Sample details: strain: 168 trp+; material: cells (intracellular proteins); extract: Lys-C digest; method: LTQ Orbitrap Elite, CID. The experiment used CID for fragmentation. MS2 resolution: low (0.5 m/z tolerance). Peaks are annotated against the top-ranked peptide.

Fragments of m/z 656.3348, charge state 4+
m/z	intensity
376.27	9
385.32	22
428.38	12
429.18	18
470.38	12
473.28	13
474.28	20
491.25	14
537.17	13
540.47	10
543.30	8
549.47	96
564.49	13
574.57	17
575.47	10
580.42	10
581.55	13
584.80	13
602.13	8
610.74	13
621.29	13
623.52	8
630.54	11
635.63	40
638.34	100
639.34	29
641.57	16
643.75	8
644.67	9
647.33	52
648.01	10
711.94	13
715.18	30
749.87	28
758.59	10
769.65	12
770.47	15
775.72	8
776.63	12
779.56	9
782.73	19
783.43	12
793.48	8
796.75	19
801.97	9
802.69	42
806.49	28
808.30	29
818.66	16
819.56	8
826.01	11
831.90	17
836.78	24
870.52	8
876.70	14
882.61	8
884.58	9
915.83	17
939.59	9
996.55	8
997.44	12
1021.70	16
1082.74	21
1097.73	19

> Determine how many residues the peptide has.
The peptide is 23 residues long.

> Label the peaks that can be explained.
y(7)	770.47
y(8)	884.58
y(11)^2+	641.57
y(12)^2+	715.18
y(13)^2+	779.56
y(14)^2+	836.78
y(16)^2+	915.83
b(7)	793.48
a(6)	602.13

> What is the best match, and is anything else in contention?
SINSDLYSANEFIQRNPVQLGEK, 99%